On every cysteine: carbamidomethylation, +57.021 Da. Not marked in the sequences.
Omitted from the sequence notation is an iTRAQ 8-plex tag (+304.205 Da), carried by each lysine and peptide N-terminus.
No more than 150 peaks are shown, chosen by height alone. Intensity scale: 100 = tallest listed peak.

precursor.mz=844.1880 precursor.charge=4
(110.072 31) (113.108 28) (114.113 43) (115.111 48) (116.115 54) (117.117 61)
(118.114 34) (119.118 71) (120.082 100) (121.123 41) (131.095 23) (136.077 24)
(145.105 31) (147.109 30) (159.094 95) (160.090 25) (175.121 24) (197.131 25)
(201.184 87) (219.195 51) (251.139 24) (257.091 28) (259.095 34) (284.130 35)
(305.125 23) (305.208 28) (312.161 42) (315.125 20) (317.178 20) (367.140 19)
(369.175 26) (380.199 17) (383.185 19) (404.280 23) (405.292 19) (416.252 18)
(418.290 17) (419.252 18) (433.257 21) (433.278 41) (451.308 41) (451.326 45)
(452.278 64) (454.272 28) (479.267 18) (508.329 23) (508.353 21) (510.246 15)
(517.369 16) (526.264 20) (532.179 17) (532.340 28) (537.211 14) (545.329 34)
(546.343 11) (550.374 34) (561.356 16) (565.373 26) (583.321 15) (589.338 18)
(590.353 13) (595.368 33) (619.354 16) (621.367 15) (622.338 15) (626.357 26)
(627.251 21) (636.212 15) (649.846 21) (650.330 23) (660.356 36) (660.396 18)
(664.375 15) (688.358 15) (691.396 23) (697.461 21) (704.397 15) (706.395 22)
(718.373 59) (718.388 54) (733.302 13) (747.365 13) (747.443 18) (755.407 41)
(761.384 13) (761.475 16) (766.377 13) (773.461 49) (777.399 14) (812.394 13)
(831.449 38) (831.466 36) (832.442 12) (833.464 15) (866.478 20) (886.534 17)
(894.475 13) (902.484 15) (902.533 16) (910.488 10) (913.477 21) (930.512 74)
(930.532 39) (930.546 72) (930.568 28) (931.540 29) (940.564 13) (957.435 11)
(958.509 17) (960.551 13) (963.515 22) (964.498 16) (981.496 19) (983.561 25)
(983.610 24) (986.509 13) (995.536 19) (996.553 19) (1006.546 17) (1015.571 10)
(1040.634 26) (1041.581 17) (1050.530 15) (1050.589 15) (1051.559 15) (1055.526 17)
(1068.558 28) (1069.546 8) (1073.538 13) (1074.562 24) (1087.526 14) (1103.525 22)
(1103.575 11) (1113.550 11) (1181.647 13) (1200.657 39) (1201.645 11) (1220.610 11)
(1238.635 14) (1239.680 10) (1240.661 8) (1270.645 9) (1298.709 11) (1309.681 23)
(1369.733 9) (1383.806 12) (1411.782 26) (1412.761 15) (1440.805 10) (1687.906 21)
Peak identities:
110.07 → imm H
113.11 → tag reporter
114.11 → tag reporter
115.11 → tag reporter
116.12 → tag reporter
117.12 → tag reporter
118.11 → tag reporter
119.12 → tag reporter
159.09 → imm W
369.18 → internal PVDG
451.31 → y1
452.28 → b1
508.33 → y2
589.34 → b2
595.37 → y3
649.85 → b9^2
706.40 → b10^2
718.39 → b3
755.41 → y4
831.47 → b4
902.48 → y5
902.53 → a5
913.48 → b13^2
930.53 → b5
931.54 → b5 13C
1103.53 → y7
1298.71 → b9
1411.78 → b10
First choice: FHELVPVDGLWIDMNEASNFCSGK
Confidence: 99%
Calculated mass: 3372.6732 Da
Mass error: +14.7 ppm
Bonds covered: 14 of 23
Precursor neutral mass: 3372.723 Da
Order taken from the database: P6-G9, W11-D13, M14-A17, S18-N19

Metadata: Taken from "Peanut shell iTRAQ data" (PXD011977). This sample is of Arachis hypogaea origin. iTRAQ-labelled peptides pooled, fractionated by high-pH (pH 9.8) reversed-phase HPLC on a Prominence system, fractions analysed on a TripleTOF 5600. Proteins were proteolysed with trypsin. Run on TripleTOF 5600.